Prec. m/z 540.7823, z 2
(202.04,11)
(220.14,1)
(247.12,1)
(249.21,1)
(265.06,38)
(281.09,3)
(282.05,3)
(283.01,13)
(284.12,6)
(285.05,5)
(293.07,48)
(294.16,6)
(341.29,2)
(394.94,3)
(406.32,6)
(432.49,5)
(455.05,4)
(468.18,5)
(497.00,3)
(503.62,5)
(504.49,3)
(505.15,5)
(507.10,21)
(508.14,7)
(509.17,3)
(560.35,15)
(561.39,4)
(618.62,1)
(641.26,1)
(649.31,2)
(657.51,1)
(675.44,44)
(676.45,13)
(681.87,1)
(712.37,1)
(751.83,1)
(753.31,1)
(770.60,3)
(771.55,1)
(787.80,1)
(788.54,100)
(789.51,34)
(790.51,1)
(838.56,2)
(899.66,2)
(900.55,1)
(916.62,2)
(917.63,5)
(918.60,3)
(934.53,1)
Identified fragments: y4 432.49, y7 675.44, y8 788.54, y8^2+ 394.94, y9 917.63, b2 293.07, b3 406.32, y8-H2O 770.60, a2 265.06, y6 or b5-H2O 560.35, y7 iso1 676.45, y8 iso1 789.51, y9 iso1 918.60
Plausible peptides:
1) YEIDGATALK - near certain, 99%
Modifications: none; Chemical formula: C48H77N11O17; Mass error: +0.1 ppm; Share of listed intensity explained: 70%; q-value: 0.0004; Observed mass: 1079.550 Da

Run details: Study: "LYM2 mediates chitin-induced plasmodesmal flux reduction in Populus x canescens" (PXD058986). The sample comes from Populus tremula x Populus alba. Experimental condition: strain: INRA 717-1B4; material: leaf; extract: chitin bead affinity pull-down, SDS-PAGE gel slice in-gel tryptic digest. The proteins were cleaved with trypsin. Instrument: LTQ Orbitrap Velos. Fragments were measured at unit resolution, so match them within 0.5 m/z.